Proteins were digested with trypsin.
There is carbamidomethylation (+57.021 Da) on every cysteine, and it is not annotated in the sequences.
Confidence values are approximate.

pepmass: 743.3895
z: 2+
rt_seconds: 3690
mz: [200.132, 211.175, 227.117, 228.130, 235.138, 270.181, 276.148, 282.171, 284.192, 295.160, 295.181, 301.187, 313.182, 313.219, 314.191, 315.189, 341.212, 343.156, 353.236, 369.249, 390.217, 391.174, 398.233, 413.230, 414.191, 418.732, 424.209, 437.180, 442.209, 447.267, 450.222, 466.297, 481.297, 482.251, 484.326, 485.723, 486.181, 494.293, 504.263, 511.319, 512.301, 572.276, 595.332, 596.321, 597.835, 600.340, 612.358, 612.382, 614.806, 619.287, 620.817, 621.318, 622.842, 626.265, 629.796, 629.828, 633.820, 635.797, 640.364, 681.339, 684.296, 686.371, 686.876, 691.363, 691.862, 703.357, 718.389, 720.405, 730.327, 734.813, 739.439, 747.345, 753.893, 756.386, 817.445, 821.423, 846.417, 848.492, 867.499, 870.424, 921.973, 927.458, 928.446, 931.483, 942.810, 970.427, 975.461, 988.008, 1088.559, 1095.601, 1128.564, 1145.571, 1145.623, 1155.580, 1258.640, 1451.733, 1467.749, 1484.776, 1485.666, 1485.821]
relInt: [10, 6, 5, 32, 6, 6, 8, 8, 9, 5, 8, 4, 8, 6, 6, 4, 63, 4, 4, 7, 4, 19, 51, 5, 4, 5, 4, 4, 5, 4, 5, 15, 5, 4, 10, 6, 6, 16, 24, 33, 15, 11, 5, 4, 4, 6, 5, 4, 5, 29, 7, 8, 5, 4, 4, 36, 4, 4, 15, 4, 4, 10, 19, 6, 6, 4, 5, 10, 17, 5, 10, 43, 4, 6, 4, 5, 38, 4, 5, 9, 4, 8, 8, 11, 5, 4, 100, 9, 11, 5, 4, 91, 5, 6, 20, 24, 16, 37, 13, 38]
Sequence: NLLGLEVQDLDEK
Confidence: secure
Other possibilities: none
Formula: C64H108N16O24; Calculated monoisotopic mass: 1484.7722 Da; Mass error: -5.2 ppm; Share of listed intensity explained: 54%; Bonds covered: 10 of 12; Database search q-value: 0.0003; Precursor neutral mass: 1484.764 Da; Peptide ends: one end was not made by the enzyme; Order not shown by the fragments: D11-K13
Matched peaks: 228.130 -> b2; 313.219 -> a3; 341.212 -> b3; 398.233 -> b4; 494.293 -> b5-NH3; 504.263 -> y4; 511.319 -> b5; 619.287 -> y5; 620.817 -> y11-H2O^2; 621.318 -> y11-NH3^2; 629.828 -> y11^2; 640.364 -> b6; 686.371 -> y12^2; 730.327 -> y6-NH3; 739.439 -> b7; 747.345 -> y6; 846.417 -> y7; 867.499 -> b8; 975.461 -> y8; 1088.559 -> y9; 1095.601 -> b10; 1128.564 -> y10-NH3; 1145.571 -> y10; 1258.640 -> y11